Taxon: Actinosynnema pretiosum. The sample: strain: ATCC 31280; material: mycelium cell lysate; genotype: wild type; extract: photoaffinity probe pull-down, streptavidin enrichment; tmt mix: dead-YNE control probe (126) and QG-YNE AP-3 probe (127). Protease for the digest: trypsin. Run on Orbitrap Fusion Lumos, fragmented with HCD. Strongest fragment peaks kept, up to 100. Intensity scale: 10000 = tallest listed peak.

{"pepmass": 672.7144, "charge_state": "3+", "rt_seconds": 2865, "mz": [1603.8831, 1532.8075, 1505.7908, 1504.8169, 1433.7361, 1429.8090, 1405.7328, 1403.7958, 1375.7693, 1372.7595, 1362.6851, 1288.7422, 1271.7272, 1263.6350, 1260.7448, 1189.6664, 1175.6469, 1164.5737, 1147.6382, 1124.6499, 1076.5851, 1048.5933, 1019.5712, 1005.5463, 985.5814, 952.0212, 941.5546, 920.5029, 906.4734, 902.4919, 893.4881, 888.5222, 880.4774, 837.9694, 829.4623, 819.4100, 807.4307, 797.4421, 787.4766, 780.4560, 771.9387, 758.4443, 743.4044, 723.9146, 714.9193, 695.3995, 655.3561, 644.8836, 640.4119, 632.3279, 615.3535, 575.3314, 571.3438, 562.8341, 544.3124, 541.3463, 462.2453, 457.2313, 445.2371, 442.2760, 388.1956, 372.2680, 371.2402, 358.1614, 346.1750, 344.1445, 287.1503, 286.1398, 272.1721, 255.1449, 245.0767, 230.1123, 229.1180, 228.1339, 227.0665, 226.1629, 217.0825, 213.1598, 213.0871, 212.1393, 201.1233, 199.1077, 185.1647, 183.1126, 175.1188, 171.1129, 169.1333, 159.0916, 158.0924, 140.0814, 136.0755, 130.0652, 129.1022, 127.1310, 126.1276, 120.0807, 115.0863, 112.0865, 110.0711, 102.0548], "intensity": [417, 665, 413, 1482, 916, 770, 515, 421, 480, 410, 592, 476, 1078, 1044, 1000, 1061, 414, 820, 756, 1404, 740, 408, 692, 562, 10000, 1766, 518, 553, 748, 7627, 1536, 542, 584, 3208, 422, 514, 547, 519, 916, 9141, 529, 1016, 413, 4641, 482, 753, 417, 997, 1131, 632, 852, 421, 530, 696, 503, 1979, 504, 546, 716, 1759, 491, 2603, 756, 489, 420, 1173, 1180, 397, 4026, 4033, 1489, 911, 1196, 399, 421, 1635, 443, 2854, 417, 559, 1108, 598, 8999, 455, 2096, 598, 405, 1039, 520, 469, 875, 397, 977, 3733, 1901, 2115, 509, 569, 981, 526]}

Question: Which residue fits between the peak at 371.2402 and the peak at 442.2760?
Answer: It works out to 71.0358, which fits alanine (A) (residue mass 71.0371).

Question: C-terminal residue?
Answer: Arginine, i.e. R.

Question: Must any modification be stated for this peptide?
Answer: No.

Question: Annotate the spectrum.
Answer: imm. E at 102.0548, imm. R-NH3 at 112.0865, imm. F at 120.0807, y1-NH3 at 158.0924, internal LG at 171.1129, y1 at 175.1188, a2 at 185.1647, internal PT at 199.1077, internal VE-CO at 201.1233, b2 at 213.1598, internal ED-CO at 217.0825, internal ED-H2O at 227.0665, internal VE at 229.1180, internal ED at 245.0767, y2-NH3 at 255.1449, y2 at 272.1721, internal DLG at 286.1398, internal VED at 344.1445, internal PTF at 346.1750, internal EDL at 358.1614, y3 at 371.2402, y4 at 442.2760, b4 at 457.2313, internal GTFR at 462.2453, y5 at 541.3463, internal PTFVV at 544.3124, y10-NH3++ at 562.8341, y10++ at 571.3438, internal PTFVVA at 615.3535, y6 at 640.4119, y11++ at 644.8836, y12++ at 695.3995, y13++ at 723.9146, y14-NH3++ at 771.9387, y14++ at 780.4560, y7 at 787.4766, y15-NH3++ at 829.4623, y15++ at 837.9694, y8 at 888.5222, y16-H2O++ at 893.4881, y16++ at 902.4919, y17++ at 952.0212, y9 at 985.5814, y10-NH3 at 1124.6499, y11-NH3 at 1271.7272, y11 at 1288.7422, y12-NH3 at 1372.7595, y13-NH3 at 1429.8090

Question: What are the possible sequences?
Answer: LVEDLGTFRPTFVVAVPR
Certainty: 0.99

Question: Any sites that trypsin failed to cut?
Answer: No, none.

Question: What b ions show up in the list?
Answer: b2 and b4.

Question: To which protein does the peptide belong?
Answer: Acyl-CoA synthetase (KCV87_13530, A0AA45LBS0), residues 264 to 281.

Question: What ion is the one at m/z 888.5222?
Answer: The ion at m/z 888.5222 is y8, corresponding to the last 8 residues (TFVVAVPR), charge 1+.